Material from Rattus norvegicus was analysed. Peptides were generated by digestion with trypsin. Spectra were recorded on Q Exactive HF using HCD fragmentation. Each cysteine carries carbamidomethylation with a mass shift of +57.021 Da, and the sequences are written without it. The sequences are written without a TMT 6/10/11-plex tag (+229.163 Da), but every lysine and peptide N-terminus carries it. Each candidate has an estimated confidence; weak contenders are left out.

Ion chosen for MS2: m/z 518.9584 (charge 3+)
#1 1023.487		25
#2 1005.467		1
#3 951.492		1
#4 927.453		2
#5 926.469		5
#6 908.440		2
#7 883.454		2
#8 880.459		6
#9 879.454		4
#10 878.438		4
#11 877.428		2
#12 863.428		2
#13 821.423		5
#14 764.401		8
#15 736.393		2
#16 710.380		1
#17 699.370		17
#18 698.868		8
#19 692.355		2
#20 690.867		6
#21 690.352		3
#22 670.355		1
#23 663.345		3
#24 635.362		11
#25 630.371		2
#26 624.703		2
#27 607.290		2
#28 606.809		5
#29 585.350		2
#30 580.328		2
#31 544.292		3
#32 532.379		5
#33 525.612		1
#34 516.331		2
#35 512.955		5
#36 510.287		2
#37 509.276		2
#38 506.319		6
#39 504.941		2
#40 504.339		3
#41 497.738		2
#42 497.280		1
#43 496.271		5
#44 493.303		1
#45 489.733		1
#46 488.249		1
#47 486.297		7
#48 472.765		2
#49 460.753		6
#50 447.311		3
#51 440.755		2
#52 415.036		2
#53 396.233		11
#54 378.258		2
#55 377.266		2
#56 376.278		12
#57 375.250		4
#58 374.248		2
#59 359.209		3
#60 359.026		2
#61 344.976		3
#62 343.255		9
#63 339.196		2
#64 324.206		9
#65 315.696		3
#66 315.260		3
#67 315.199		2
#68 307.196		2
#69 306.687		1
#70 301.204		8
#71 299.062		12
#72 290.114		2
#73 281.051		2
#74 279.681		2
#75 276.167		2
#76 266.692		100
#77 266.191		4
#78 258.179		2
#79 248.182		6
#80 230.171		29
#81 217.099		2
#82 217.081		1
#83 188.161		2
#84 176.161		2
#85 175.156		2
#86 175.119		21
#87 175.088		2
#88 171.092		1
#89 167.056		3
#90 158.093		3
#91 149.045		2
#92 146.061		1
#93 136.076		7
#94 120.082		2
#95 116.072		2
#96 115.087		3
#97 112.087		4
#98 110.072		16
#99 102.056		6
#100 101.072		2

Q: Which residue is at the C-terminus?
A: R, arginine.

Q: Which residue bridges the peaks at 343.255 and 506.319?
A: Spacing 163.064 -> tyrosine (Y), residue mass 163.063.

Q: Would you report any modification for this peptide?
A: Yes, the following: deamidation on N7.

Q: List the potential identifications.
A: {"LYEEGSN[Deamidated]KR": 0.99}

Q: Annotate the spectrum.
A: {"102.056": "Imm-E", "112.087": "Imm-R-NH3", "136.076": "Imm-Y", "158.093": "y1-NH3+", "175.119": "y1+", "230.171": "cleaved tag", "258.179": "y2-NH3++", "266.692": "y2++", "315.260": "a1+", "315.696": "y3-NH3++", "324.206": "y3++", "343.255": "b1+", "359.209": "y4-NH3++", "396.233": "y5++", "460.753": "y6++", "506.319": "b2+", "512.955": "precursor-H2O+++", "532.379": "y2+", "606.809": "y8++", "630.371": "y3-NH3+", "635.362": "b3+", "690.867": "b8++", "764.401": "b4+", "821.423": "b5+", "1005.467": "b7-H2O+", "1023.487": "b7+"}

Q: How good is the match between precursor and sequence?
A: The computed m/z is 518.9558; the error is therefore +5.0 ppm.